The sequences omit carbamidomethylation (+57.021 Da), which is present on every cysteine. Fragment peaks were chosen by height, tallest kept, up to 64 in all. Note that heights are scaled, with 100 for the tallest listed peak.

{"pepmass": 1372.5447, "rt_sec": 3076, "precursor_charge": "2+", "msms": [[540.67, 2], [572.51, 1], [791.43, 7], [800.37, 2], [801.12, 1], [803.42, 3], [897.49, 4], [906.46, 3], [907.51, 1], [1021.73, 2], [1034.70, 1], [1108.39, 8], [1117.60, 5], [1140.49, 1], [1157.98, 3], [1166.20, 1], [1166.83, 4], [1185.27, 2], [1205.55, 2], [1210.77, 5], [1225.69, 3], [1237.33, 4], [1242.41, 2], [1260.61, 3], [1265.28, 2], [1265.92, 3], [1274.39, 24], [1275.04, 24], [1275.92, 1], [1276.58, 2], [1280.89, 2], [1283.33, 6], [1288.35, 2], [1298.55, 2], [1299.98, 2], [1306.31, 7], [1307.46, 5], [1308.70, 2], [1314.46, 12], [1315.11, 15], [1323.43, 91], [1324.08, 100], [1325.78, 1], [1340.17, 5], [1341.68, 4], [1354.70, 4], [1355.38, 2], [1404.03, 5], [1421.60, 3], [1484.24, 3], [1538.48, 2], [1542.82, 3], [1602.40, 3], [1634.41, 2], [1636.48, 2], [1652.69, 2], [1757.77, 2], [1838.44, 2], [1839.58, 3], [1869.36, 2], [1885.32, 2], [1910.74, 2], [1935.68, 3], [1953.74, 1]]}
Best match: LLWKPSGDFT[Phospho]DS[Phospho]ESDDFEEPGGR
Estimated confidence: 80%
Alternative assignments: LLWKPS[Phospho]GDFTDS[Phospho]ESDDFEEPGGR (20%)
The doubt is over which residue is modified.
Protein's organism: Mus musculus
Peaks accounted for, taking the likeliest candidate: 791.43 y7, 906.46 y8, 1108.39 y10, 1237.33 y11, 897.49 b8, 1225.69 b10, 1306.31 y12-H3PO4, 1421.60 y13-H3PO4, 1602.40 y14-H3PO4, 1117.60 y20-H3PO4 2+, 1242.41 b11-H3PO4, 1538.48 b13-H3PO4, 1935.68 b16-H2O, 1323.43 parent-H3PO4 2+, 907.51 y8 isotope, 1307.46 y12-H3PO4 isotope

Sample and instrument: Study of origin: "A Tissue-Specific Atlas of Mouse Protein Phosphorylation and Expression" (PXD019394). Sample species: Mus musculus. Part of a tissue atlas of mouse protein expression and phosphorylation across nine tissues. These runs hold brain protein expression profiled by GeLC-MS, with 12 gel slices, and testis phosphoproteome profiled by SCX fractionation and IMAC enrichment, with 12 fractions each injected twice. Digest: trypsin. Mass spectrometer: LTQ Orbitrap. Fragmentation method: CID. Fragments were measured at unit resolution, so match them within 0.5 m/z.